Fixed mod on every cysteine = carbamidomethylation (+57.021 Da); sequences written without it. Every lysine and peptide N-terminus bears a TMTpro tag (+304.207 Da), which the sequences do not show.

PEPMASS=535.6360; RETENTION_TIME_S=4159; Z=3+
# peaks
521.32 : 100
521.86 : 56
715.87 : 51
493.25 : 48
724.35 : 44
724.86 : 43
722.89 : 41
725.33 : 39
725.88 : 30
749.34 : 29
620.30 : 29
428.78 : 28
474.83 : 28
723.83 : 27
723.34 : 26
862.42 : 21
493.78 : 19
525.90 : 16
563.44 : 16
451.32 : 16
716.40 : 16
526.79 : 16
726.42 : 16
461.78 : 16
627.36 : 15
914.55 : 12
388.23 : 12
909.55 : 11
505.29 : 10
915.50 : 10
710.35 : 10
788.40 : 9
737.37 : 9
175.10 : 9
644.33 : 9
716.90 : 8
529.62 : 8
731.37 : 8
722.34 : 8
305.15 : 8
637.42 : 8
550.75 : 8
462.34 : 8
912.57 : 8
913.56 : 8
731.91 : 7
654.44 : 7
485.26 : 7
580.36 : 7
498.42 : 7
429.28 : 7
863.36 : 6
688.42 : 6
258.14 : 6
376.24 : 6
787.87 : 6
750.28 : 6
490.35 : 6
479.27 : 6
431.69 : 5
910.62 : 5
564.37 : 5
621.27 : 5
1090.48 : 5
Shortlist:
1. AEDELVEALRR: firm, 99%
Calculated monoisotopic mass: 1603.8854 Da; Precursor error: +0.5 ppm; Backbone bonds with an ion: 8 of 10; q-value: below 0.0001; Protein match: Exoenzymes regulatory protein AepA in lipid-linked oligosaccharide synthesis cluster (KY5_0439c, A0A291Q1R6); Protein positions: 198-208; Residues whose order the peaks leave open: A8-R10
Peak assignments: {"b10++": 715.87, "y8++": 493.25, "b4+": 749.34, "b3+": 620.30, "y7++": 428.78, "b5+": 862.42, "y5-NH3+": 627.36, "b2+": 505.29, "y1+": 175.10, "y5+": 644.33, "precursor-H2O+++": 529.62, "b4-H2O+": 731.37, "y9++": 550.75, "y4-NH3+": 498.42, "b5+ iso1": 863.36, "y4++": 258.14, "b1+": 376.24, "b4+ iso1": 750.28, "b5++": 431.69, "b3+ iso1": 621.27, "b7+": 1090.48}

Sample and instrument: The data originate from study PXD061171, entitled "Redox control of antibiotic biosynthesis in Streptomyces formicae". The sample was obtained from Streptomyces formicae. Experimental condition: material: whole-cell biomass; medium: SFM agar; time: 5 days growth. Cleaved with trypsin. Instrument: Orbitrap Eclipse; fragmentation: CID. MS2 resolution: low (0.5 m/z tolerance).